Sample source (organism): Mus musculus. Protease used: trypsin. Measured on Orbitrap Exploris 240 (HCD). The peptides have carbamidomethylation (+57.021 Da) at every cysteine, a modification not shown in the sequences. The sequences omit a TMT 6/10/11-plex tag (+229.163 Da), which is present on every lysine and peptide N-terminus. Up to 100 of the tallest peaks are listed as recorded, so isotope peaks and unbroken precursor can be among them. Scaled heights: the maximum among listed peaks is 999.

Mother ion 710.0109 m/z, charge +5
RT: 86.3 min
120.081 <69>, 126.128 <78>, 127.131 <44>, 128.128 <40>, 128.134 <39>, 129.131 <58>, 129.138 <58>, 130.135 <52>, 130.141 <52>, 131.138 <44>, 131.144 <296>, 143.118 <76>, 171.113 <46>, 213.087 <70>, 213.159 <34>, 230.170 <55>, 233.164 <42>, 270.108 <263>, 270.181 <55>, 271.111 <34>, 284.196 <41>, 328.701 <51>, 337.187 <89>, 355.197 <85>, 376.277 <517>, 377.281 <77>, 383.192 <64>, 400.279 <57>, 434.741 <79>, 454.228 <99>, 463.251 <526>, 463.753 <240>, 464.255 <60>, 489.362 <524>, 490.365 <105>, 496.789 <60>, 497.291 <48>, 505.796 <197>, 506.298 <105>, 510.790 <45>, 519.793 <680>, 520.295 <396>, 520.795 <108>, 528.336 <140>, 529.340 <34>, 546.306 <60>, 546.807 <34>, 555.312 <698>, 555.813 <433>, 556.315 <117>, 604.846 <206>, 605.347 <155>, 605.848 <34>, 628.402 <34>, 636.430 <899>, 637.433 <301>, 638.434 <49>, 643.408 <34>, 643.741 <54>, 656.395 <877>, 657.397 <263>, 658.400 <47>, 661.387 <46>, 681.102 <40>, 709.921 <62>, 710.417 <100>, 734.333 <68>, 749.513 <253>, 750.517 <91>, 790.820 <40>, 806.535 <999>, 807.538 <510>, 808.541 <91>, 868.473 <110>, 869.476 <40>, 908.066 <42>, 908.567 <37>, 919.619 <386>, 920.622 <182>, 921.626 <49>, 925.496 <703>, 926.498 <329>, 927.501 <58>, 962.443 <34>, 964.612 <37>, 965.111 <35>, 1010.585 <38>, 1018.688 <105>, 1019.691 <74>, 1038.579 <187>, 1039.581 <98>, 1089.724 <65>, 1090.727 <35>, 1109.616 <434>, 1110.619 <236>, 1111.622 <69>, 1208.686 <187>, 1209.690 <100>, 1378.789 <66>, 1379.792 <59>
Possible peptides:
1) QTCDLDTLESLLLTAADRPKPLLFK, fairly high
Modifications: only the fixed ones; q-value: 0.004; Source protein: UDP-glucose:glycoprotein glucosyltransferase 1 (Uggt1, Q6P5E4); Neutral mass: 3545.018 Da; Residues whose order the peaks leave open: Q1-D4, L5-D6, T7-L8, E9-L11, T14-P21, L23-F24
Fragment annotation: 120.08 -> F immonium, 126.13 -> reporter, 127.13 -> reporter, 128.13 -> reporter, 128.13 -> reporter, 129.13 -> reporter, 129.14 -> reporter, 130.14 -> reporter, 130.14 -> reporter, 131.14 -> reporter, 131.14 -> reporter, 230.17 -> cleaved tag, 376.28 -> y1, 377.28 -> y1 M+1, 636.43 -> y3, 637.43 -> y3 M+1, 638.43 -> y3 M+2, 643.41 -> y13+++, 643.74 -> y13+++ M+1, 681.10 -> y14+++, 734.33 -> b4, 749.51 -> y4, 750.52 -> y4 M+1, 790.82 -> y17+++, 908.07 -> y12++, 908.57 -> y12++ M+1, 962.44 -> b6, 964.61 -> y13++, 965.11 -> y13++ M+1
Further peaks fit a co-eluting peptide: AVQQPDGLAVLGIFLK (3+), giving 489.36 -> y2, 528.34 -> b3, 656.40 -> b4, 806.54 -> y5, 868.47 -> b6, 919.62 -> y6, 925.50 -> b7, 1018.69 -> y7, 1038.58 -> b8, 1089.72 -> y8, 1109.62 -> b9, 1208.69 -> b10, 1378.79 -> b12